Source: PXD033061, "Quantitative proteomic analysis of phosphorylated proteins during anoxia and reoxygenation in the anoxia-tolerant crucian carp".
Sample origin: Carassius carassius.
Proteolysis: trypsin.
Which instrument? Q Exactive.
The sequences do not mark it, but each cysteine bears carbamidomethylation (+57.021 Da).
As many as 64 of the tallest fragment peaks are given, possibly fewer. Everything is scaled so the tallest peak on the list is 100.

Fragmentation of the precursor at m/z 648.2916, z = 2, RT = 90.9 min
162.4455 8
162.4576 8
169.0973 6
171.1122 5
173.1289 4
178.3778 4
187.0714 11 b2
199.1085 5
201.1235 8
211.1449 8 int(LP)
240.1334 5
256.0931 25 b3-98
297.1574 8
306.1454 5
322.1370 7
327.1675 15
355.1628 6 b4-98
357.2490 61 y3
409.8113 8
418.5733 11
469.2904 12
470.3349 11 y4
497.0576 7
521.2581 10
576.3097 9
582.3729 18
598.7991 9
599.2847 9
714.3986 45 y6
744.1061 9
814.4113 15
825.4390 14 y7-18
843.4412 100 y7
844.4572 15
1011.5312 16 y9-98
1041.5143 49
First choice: DAS[Phospho]VEEDLPLK
Reliability: high
Other possibilities: n/a
Mods: phosphorylation on S3; Formula: C52H87N12O24P; Calculated mass: 1294.5694 Da; Mass error: -0.6 ppm; Explained intensity: 52%; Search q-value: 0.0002; From protein: Zinc finger CCCH domain-containing protein 11A (zc3h11a, A0A6P6L0E6)